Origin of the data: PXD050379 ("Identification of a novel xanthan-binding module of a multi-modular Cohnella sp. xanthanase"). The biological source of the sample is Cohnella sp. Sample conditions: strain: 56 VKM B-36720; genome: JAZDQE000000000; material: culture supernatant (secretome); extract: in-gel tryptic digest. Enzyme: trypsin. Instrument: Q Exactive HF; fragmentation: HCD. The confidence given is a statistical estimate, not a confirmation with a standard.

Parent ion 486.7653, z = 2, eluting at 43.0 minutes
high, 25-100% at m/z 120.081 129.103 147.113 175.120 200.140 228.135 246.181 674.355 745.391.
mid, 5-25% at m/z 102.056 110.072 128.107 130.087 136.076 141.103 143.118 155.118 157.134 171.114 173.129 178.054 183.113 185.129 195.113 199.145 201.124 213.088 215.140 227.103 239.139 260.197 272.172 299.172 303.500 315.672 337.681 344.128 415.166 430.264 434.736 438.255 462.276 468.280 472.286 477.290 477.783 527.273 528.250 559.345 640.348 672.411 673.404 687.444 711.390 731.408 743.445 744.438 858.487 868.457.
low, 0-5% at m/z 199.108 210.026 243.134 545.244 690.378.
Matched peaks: 147.11 y1; 260.20 y2; 462.28 y4; 674.36 y6; 337.68 y6^2; 745.39 y7; 228.14 b2; 299.17 b3; 129.10 y1-H2O; 130.09 y1-NH3; 200.14 a2; 344.13 int PDM; 415.17 int APDM; 528.25 int PDMAL
Likeliest peptide: NIAPDMALK (prob. 99%)
Molecular formula: C42H73N11O13S; Protein match: ABC transporter substrate-binding protein (KB449_10490, A0ABT6TEX3); Protein positions: 122-130